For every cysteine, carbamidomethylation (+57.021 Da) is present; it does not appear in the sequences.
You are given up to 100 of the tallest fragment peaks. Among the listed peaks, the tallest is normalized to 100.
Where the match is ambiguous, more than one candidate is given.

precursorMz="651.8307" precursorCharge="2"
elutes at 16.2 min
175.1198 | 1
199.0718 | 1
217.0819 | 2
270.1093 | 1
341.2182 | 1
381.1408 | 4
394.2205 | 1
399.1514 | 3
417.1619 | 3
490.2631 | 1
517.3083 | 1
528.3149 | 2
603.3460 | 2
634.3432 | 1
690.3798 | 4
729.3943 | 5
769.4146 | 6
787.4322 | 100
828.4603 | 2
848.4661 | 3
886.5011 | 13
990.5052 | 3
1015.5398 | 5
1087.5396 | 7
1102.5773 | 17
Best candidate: EASEVPSLVSER - near certain, 99%
Chemical formula: C54H91N15O22 | Precursor mass error: +0.4 ppm | Intensity explained: 84% | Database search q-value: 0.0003 | Organism: Toxoplasma gondii | Precursor neutral mass: 1301.647 Da | Residues the ladder does not order: E1-A2, V9-E11
Interpreted peaks: 175.1198 -> y1; 490.2631 -> y4; 603.3460 -> y5; 690.3798 -> y6; 787.4322 -> y7; 394.2205 -> y7++; 886.5011 -> y8; 1015.5398 -> y9; 1102.5773 -> y10; 417.1619 -> b4; 769.4146 -> y7-H2O; 270.1093 -> b3-H2O; 399.1514 -> b4-H2O; 199.0718 -> internal-SE-H2O; 217.0819 -> internal-SE

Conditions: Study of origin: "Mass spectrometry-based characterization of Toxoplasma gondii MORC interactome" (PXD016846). Species listed for the study: Toxoplasma gondii RH and Toxoplasma gondii PRU. The study asks which proteins bind the Toxoplasma gondii MORC protein, a transcriptional repressor of sexual commitment. HA-Flag-tagged MORC was affinity purified from tachyzoites of two strains (RH and Pru, both lacking ku80), and the co-purified proteins were separated by gel and identified by tandem mass spectrometry. Conditions of this sample: genotype: HA-Flag-tagged MORC, ku80 knockout; material: parasite cell extract, affinity purified eluate gel band; treatment: anti-FLAG pull-down of MORC. Proteolytic enzyme: trypsin.